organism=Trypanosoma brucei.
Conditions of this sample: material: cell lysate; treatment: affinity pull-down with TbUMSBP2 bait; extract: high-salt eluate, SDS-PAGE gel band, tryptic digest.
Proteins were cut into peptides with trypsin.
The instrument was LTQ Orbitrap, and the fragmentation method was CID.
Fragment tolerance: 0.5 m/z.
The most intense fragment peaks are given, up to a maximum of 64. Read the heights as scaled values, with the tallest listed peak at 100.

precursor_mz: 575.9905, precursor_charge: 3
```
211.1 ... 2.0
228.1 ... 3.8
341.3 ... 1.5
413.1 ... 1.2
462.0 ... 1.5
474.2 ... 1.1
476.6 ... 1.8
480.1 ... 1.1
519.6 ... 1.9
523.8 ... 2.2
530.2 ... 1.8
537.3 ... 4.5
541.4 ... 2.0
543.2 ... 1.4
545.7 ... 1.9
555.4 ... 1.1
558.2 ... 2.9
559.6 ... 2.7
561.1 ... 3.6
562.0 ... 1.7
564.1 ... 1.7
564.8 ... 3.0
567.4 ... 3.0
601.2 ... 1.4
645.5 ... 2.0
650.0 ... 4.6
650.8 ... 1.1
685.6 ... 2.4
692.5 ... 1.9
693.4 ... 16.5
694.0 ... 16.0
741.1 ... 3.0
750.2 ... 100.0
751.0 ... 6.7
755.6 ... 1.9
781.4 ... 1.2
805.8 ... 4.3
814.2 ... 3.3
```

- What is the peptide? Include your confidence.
  1. VQLSSRPEAIDILER (0.99)

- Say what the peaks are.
  228.1 -> b2, 541.4 -> b10(2+), 650.0 -> y11(2+), 693.4 -> y12(2+), 750.2 -> y13(2+), 814.2 -> y14(2+)

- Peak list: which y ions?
  y11, y12, y13 and y14.